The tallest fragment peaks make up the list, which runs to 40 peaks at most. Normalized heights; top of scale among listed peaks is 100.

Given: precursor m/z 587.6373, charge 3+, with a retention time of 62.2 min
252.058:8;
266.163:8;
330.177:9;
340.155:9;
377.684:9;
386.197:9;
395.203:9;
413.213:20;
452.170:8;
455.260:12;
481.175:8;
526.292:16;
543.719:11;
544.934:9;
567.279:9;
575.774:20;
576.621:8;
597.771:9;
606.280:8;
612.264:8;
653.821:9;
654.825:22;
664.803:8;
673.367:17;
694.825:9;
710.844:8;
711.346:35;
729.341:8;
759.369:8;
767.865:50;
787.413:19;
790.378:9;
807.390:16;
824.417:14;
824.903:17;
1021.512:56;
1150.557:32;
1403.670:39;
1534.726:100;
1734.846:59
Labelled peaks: 413.213 is y3; 526.292 is y4; 673.367 is y5; 787.413 is y6; 1021.512 is y8; 1150.557 is y9; 575.774 is y9 2+; 653.821 is y11 2+; 710.844 is y12 2+; 1534.726 is y13; 767.865 is y13 2+; 824.417 is y14 2+; 455.260 is b4; 395.203 is y3-H2O; 1403.670 is y12-NH3; 759.369 is y13-NH3 2+
What it could be: {"IINNGVESFNFIEHK": "secure, 99%"}
Molecular formula: C80H121N21O24; Precursor mass error: +0.4 ppm; Intensity explained: 58%; Backbone bonds with an ion: 10 of 14; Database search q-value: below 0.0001; Organism: Flavobacterium johnsoniae

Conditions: Source organism: Flavobacterium johnsoniae. Recorded for this sample: medium: CYE medium. The protease here was trypsin. The experiment used timsTOF Pro as its mass spectrometer.